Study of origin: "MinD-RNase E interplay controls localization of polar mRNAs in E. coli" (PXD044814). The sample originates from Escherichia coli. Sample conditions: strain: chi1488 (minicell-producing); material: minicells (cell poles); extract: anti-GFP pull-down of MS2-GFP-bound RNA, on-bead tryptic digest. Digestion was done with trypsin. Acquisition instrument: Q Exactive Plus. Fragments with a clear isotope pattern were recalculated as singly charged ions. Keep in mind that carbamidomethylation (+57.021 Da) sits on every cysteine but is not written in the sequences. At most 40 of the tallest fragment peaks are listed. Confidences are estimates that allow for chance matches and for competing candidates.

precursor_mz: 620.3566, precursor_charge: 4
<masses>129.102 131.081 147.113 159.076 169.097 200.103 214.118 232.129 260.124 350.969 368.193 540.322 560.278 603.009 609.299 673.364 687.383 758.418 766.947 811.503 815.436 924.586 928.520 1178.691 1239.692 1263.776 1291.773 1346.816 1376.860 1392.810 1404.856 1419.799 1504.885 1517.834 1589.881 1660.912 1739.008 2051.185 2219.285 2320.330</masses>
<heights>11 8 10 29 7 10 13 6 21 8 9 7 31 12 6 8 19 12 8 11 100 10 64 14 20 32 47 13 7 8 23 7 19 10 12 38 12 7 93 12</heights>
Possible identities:
1. TGTPAAQIGLKKGDVIIGANQQAVK: 0.90
Modified residues: none | Elemental formula: C108H188N32O34 | Calculated monoisotopic mass: 2477.3966 Da | Mass error: +0.3 ppm | Explained intensity: 57% | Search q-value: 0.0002 | Residues whose order the peaks leave open: T1-G2, P4-A5, A6-I8, G9-I16, N20-V24
Assigned peaks: y1 147.113 | y6 687.383 | y7 758.418 | y8 815.436 | y9 928.520 | y17 1739.008 | y20 2051.185 | y22 2219.285 | y23 2320.330 | b2 159.076 | b3 260.124 | y1-H2O 129.102 | b7-H2O 609.299 | b15-H2O 1419.799 | b16-H2O 2+ 766.947 | a2 131.081 | a3 232.129 | int. PA 169.097 | int. AQ 200.103 | int. PAAQ 368.193